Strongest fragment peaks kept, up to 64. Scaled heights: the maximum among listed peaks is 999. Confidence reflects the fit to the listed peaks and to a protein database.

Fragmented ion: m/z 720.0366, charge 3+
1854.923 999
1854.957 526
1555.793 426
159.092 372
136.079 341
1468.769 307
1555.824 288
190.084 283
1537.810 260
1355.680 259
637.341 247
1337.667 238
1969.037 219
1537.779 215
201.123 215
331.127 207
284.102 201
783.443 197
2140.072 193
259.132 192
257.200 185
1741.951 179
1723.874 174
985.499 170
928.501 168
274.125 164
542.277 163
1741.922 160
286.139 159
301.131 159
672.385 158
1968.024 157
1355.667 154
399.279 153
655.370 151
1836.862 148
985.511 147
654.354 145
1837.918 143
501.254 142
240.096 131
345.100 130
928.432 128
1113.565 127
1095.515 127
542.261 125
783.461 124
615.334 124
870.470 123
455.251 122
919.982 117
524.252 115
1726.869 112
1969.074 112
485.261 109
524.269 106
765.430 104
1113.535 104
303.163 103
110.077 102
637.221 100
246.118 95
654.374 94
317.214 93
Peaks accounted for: {"190.084": "y2 +NG", "303.163": "y3 +L", "542.261": "b4", "783.443": "b6 +LK", "870.470": "b7 +S", "1113.565": "b9 +QD", "1355.680": "b11 +LE", "1468.769": "b12 +L", "1555.793": "b13 +S", "1969.037": "b16 +WNL", "286.139": "y3-NH3", "240.096": "b2-H2O", "524.252": "b4-H2O", "637.341": "b5-H2O", "765.430": "b6-H2O", "1337.667": "b11-H2O", "1537.810": "b13-H2O", "1723.874": "b14-H2O", "1837.918": "b15-H2O", "159.092": "imm. W"}
Rank 1: EQQRLKSQDLELSWNLNG
Probability: 99%
Monoisotopic mass: 2157.0814 Da
Mass error: +3.0 ppm
Protein: Low affinity immunoglobulin epsilon Fc receptor (FCER2, P06734)
Precursor neutral mass: 2157.088 Da

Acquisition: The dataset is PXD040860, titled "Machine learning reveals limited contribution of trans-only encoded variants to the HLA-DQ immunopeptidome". Species of origin: Homo sapiens. Sample conditions: run type: fraction series; strain: IHW09090; material: HLA-homozygous B lymphoblastoid cells; medium: RPMI with 15% fetal bovine serum and sodium pyruvate; extract: HLA-DQ-bound peptides (SPVL3 antibody affinity eluate); fraction: RP-HPLC fraction 23. No protease was used to prepare these peptides. The data come from TripleTOF 5600.